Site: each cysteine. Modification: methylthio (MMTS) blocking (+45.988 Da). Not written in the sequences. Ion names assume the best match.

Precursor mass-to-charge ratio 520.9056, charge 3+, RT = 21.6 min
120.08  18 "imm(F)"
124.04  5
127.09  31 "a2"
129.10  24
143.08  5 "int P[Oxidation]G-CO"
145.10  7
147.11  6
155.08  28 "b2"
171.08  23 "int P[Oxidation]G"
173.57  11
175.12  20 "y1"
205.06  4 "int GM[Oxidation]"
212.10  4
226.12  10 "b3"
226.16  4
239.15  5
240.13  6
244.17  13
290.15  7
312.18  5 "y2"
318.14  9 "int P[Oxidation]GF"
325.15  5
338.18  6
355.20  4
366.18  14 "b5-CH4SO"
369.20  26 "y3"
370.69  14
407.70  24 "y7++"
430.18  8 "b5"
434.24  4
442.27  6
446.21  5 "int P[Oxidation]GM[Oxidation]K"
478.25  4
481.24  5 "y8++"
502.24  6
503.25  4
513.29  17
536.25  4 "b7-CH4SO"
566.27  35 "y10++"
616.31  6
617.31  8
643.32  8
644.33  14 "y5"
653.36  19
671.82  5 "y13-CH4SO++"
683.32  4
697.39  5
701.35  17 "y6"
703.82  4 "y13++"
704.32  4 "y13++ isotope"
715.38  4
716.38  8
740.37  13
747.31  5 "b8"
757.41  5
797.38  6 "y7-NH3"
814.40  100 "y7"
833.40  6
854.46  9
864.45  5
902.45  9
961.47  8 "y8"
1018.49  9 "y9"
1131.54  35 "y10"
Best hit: GPAGM[Oxidation]P[Oxidation]GFP[Oxidation]GM[Oxidation]KGHR
Confidence in the match: 75%
Precursor neutral mass: 1559.695 Da

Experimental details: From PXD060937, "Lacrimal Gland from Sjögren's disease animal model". Derived from Mus musculus. Sample details: material: lacrimal gland; strain: NOR/LtJ (NOD-derived); health: Sjögren's disease model (dry eye); time: 38 weeks of age; extract: urea lysate, S-Trap tryptic digest. Proteins were subjected to digestion with trypsin. Fragmentation by HCD; spectra measured on Orbitrap Fusion ETD.